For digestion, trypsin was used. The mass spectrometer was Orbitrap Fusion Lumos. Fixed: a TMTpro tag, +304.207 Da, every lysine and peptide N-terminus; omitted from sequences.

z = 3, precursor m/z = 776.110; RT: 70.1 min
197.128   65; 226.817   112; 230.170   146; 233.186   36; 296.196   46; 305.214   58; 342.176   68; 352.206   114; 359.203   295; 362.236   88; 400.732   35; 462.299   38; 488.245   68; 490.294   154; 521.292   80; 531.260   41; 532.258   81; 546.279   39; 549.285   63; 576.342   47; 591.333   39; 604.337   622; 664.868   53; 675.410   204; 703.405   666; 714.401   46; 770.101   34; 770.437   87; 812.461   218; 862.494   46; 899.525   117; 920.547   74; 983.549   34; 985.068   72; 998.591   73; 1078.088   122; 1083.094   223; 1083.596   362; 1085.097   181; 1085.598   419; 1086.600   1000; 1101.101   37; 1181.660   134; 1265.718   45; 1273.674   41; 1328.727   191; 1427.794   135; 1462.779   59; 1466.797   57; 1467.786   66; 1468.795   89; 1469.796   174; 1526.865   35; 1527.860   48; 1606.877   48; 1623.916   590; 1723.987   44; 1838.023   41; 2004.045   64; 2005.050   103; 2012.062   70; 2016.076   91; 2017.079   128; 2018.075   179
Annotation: y3 +PSR 359.203, y4 +E 488.245, y5 +K 920.547, y7 +FN 1181.660, y7(2+) 591.333, y8 +F 1328.727, y8(2+) 664.868, y9 +V 1427.794, y9(2+) 714.401, y10 +V 1526.865, y11 +P 1623.916, y11(2+) 812.461, b1 +G 362.236, b2 +Q 490.294, b3 +N 604.337, b4 +V 703.405, b6 +PV 899.525, b7 +V 998.591, y3-NH3 342.176, y11-NH3 1606.877, a2 462.299, a3 576.342, a4 675.410, precursor-H2O(3+) 770.101, precursor-NH3(3+) 770.437, int VP 197.128, int VPV 296.196, intact tag 305.214, y10 iso1 1527.860
ID: GQNVPVVFFNKEPSR
Confidence: 0.99
Alternative assignments: none
Mods: only the fixed ones | Elemental formula: C94[13C]14H170N24[15N]4O28 | Monoisotopic mass: 2325.3090 Da | Intensity explained: 49% | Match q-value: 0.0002 | Observed mass: 2325.308 Da